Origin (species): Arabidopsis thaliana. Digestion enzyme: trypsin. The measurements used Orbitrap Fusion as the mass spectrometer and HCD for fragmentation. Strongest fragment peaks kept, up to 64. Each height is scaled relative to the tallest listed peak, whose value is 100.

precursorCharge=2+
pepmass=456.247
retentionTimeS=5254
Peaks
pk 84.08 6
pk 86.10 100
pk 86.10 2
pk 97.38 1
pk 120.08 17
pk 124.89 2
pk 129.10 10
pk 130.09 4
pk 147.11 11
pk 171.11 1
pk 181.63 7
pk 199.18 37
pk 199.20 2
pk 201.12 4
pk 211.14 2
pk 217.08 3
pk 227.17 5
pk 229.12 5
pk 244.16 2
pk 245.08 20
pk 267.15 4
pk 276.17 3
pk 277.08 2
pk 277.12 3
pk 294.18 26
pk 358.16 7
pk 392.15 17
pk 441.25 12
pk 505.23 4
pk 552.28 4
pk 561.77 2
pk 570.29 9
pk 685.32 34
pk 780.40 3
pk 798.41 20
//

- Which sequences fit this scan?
  LLDEFFK - secure, 99%

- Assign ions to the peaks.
  imm. L/I = 86.10, a2 = 199.18, y5 = 685.32, y2 = 294.18, internal DE = 245.08, y6 = 798.41, internal DEF = 392.15, imm. F = 120.08, y3 = 441.25, y1 = 147.11, y1-H2O = 129.10, y4 = 570.29, internal LDE = 358.16, imm. K-NH3 = 84.08, internal LD = 229.12, b2 = 227.17, y1-NH3 = 130.09, y4-H2O = 552.28, internal LDEF = 505.23, internal LD-CO = 201.12, y2-H2O = 276.17, internal EF = 277.12, internal DE-CO = 217.08, y6-H2O = 780.40

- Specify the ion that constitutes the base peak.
  For m/z 86.10, the assignment is imm. L/I: the immonium ion of leucine or isoleucine.